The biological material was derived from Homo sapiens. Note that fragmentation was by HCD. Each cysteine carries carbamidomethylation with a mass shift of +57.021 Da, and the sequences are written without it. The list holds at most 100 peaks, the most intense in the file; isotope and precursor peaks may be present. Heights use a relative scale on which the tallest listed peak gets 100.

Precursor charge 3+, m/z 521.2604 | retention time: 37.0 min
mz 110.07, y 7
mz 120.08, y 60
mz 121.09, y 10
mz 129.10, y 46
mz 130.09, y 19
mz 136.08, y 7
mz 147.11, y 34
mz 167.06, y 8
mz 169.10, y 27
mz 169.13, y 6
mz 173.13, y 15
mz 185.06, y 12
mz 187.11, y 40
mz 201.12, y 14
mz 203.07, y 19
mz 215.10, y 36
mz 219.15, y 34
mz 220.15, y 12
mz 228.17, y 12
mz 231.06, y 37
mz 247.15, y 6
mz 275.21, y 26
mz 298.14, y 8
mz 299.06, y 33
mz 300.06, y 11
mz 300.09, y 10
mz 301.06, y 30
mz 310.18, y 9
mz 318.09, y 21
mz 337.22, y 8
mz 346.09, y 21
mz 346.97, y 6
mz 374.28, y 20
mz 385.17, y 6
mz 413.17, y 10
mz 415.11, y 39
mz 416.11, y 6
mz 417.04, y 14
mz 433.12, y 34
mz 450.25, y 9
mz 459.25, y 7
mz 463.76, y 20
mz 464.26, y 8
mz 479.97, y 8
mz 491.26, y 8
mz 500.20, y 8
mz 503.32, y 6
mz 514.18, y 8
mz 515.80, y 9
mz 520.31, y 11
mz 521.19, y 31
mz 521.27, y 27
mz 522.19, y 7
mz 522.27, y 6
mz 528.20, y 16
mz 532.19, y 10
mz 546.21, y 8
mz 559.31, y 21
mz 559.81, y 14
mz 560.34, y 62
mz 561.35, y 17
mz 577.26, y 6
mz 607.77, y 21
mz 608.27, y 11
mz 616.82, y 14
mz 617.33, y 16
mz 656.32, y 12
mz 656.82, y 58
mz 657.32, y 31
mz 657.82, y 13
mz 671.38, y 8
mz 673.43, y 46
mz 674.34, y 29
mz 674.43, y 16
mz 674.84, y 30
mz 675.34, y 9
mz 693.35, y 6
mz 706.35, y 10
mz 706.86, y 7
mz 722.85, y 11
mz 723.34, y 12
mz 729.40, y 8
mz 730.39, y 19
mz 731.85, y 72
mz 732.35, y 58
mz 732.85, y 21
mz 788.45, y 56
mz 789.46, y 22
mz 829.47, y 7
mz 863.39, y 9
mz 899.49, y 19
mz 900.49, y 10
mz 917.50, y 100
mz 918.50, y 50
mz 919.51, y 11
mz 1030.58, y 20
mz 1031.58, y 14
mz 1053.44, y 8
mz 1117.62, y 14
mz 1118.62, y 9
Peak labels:
m/z 147.11: y1
m/z 275.21: y2
m/z 374.28: y3
m/z 503.32: y4
m/z 560.34: y5
m/z 673.43: y6
m/z 337.22: y6(2+)
m/z 788.45: y7
m/z 917.50: y8
m/z 459.25: y8(2+)
m/z 1030.58: y9
m/z 515.80: y9(2+)
m/z 1117.62: y10
m/z 559.31: y10(2+)
m/z 616.82: y11(2+)
m/z 674.34: y12(2+)
m/z 731.85: y13(2+)
m/z 215.10: b2
m/z 532.19: b5
m/z 129.10: y1-18
m/z 130.09: y1-17
m/z 899.49: y8-18
m/z 450.25: y8-18(2+)
m/z 722.85: y13-18(2+)
m/z 723.34: y13-17(2+)
m/z 514.18: b5-18
m/z 187.11: a2
m/z 173.13: internal SI-28
m/z 185.06: internal DS-18
m/z 201.12: internal SI
m/z 203.07: internal DS
m/z 228.17: internal VK
m/z 231.06: internal DD
m/z 300.09: internal DDS-18
m/z 318.09: internal DDS
m/z 346.09: internal DDD
m/z 433.12: internal DDDS
m/z 559.81: y10(2+) 13C
m/z 561.35: y5 13C
m/z 617.33: y11(2+) 13C
m/z 674.43: y6 13C
m/z 674.84: y12(2+) 13C
m/z 675.34: y12(2+) 13C2
m/z 732.35: y13(2+) 13C
m/z 732.85: y13(2+) 13C2
m/z 789.46: y7 13C
m/z 900.49: y8-18 13C
m/z 918.50: y8 13C
m/z 919.51: y8 13C2
m/z 1031.58: y9 13C
m/z 1118.62: y10 13C
Top hit: VDDDSIEDLGEVKK (99%)
Mods: none | Error: +4.8 ppm | From protein: Density-regulated protein (DENR, O43583) | Residues the ladder does not order: none